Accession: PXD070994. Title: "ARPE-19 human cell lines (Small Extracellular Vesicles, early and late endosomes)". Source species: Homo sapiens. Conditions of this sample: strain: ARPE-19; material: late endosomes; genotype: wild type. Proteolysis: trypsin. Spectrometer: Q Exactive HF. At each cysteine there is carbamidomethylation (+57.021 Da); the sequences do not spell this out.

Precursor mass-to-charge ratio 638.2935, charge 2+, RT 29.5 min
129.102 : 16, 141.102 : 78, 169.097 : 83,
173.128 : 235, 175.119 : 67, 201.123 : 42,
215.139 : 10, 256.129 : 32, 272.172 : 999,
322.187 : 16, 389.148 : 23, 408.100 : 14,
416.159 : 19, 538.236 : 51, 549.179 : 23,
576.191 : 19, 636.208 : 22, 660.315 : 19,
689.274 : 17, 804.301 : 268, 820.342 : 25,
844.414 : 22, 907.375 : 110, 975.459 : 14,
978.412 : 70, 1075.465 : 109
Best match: SLPASCCIDPR
Reliability: confident
Precursor error: -1.8 ppm | Matched intensity: 85% | Source protein: Tetraspanin-10 (TSPAN10, Q9H1Z9) | Residues: 238-248 | Observed mass: 1274.572 Da
Peaks accounted for:
129.102 : 16 <?>, 141.102 : 78 <PA-CO internal>, 169.097 : 83 <PA internal>,
173.128 : 235 <a2>, 175.119 : 67 <y1>, 201.123 : 42 <b2>,
215.139 : 10 <?>, 256.129 : 32 <PAS internal>, 272.172 : 999 <y2>,
322.187 : 16 <?>, 389.148 : 23 <CID internal>, 408.100 : 14 <SCC internal>,
416.159 : 19 <PASC internal>, 538.236 : 51 <y9^2+>, 549.179 : 23 <CCID internal>,
576.191 : 19 <PASCC internal>, 636.208 : 22 <?>, 660.315 : 19 <y5>,
689.274 : 17 <PASCCI internal>, 804.301 : 268 <?>, 820.342 : 25 <y6>,
844.414 : 22 <?>, 907.375 : 110 <y7>, 975.459 : 14 <?>,
978.412 : 70 <y8>, 1075.465 : 109 <y9>